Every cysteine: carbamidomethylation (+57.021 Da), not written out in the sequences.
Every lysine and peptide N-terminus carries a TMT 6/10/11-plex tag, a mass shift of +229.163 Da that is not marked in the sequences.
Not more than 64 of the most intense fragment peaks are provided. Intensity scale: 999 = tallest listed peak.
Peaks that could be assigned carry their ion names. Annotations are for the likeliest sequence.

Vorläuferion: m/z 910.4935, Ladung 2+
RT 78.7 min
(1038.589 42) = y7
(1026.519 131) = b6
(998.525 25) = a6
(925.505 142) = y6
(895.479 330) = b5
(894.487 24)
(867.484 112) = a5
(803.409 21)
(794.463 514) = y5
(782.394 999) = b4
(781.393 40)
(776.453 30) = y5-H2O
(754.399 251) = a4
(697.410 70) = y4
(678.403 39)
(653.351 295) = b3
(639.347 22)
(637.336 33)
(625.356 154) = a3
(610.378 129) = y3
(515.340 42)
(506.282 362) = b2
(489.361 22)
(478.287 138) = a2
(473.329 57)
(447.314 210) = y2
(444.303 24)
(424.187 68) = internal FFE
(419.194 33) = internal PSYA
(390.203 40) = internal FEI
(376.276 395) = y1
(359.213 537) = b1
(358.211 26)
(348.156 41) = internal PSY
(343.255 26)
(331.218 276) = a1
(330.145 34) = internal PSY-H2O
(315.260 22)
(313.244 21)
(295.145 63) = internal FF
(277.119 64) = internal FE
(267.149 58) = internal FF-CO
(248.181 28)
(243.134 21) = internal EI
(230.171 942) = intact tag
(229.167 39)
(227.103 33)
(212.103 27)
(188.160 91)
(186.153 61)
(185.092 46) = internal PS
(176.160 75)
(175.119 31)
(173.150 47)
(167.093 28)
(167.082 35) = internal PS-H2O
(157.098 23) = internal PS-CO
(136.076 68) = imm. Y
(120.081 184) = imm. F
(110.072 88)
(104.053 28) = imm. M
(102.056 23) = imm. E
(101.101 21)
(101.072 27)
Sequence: EFFEIMPSYAK, almost certain
Calculated mass: 1818.9632 Da
Precursor error: +5.1 ppm
Explained intensity: 87%
Cleavages seen: 10 of 10
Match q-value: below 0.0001
From protein: Propionyl-CoA carboxylase beta chain, mitochondrial (Pccb, Q99MN9)
Residues: 330-340
Protein's organism: Mus musculus
Observed mass: 1818.972 Da
Stretches of unproven order: none

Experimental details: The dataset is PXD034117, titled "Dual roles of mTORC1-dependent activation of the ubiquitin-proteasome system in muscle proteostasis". Organism: Mus musculus. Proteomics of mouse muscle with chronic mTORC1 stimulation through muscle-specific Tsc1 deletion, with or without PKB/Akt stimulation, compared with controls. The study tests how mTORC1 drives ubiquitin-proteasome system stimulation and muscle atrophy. Sample details: material: skeletal muscle. The digestion used trypsin. Spectrometer: Q Exactive HF.